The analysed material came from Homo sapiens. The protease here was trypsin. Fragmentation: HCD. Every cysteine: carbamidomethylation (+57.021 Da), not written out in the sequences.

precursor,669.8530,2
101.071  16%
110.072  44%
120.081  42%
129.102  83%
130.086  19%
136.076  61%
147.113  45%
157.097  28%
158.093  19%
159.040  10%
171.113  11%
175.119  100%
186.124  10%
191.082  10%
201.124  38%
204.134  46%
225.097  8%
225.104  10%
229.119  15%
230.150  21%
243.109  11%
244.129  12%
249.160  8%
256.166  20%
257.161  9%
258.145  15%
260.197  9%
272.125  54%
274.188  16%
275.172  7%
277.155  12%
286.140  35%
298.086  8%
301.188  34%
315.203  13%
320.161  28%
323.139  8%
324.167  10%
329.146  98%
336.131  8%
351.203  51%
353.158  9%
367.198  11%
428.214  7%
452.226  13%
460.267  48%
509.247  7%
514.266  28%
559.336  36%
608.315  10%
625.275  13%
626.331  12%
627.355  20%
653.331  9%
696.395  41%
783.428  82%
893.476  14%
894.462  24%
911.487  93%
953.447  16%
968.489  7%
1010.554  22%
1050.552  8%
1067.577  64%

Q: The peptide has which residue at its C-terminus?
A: The residue is arginine (R).

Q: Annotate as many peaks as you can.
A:
101.071 → imm Q
110.072 → imm H
129.102 → int GV-CO
157.097 → int GV
158.093 → y1-NH3
159.040 → b1
171.113 → int IG
175.119 → y1
225.097 → int SH
244.129 → a2
257.161 → y2-NH3
272.125 → b2
274.188 → y2
324.167 → int SHV
329.146 → b3
353.158 → int QSH
428.214 → b4
452.226 → int VQSH
460.267 → y3
559.336 → y4
696.395 → y5
783.428 → y6
893.476 → y7-H2O
894.462 → y7-NH3
911.487 → y7
1010.554 → y8
1050.552 → y9-NH3
1067.577 → y9

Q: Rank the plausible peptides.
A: [+43.0058]-DIGVQSHVWVR, probability 99%

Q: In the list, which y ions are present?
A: y1, y2, y3, y4, y5, y6, y7, y8 and y9.

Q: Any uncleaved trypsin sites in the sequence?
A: Count: 0.

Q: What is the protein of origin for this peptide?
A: Diacylglycerol kinase alpha (DGKA, P23743), residues 264 to 274.

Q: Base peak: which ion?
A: The peak at m/z 175.119 is the ion y1, which here means the last residue (R), charge 1+.